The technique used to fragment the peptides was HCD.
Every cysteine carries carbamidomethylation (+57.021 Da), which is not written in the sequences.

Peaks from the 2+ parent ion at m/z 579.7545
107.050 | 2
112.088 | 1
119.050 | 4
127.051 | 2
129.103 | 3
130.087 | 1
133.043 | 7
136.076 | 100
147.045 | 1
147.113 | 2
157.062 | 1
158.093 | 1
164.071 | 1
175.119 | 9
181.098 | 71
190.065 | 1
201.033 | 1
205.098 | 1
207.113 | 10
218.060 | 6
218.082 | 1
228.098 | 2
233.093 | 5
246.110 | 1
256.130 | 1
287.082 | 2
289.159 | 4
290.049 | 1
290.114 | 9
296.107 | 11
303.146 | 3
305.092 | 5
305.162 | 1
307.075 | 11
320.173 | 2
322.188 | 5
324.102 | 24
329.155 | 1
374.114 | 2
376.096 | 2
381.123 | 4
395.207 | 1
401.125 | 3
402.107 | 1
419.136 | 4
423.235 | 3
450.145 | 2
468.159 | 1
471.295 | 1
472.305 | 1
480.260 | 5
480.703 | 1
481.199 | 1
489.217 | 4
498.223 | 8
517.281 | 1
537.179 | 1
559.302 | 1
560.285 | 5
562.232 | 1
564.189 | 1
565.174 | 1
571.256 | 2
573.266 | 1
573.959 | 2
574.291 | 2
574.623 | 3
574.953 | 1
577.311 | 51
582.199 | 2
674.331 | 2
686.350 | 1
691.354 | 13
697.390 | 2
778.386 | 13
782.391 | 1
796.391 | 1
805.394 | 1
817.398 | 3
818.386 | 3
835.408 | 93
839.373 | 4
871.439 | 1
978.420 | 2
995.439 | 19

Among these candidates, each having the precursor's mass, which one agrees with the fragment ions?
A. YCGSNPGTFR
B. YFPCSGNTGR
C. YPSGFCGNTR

A.

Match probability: 99%
Annotated peaks:
* 136.076 = imm(Y)
* 835.408 = y8
* 577.311 = y5
* 324.102 = b2
* 995.439 = y9
* 778.386 = y7
* 691.354 = y6
* 296.107 = a2
* 175.119 = y1
* 498.223 = y9^2
* 133.043 = imm(C(cam))
* 218.060 = internal CG
* 305.092 = internal CGS
* 560.285 = y5-17
* 322.188 = y2
* 480.260 = y4
* 381.123 = b3
* 289.159 = y5^2
* 419.136 = internal CGSN
* 489.217 = y9-18^2
* 817.398 = y8-18
* 423.235 = y3
* 818.386 = y8-17
* 287.082 = internal CGS-18
* 582.199 = b5
* 674.331 = y6-17
* 450.145 = b4-18
* 978.420 = y9-17
* 158.093 = y1-17
* 468.159 = b4
* 559.302 = y5-18
* 190.065 = internal CG-28
* 305.162 = y2-17
* 112.088 = imm(R-17)
* 564.189 = b5-18
* 565.174 = b5-17
* 256.130 = internal PGT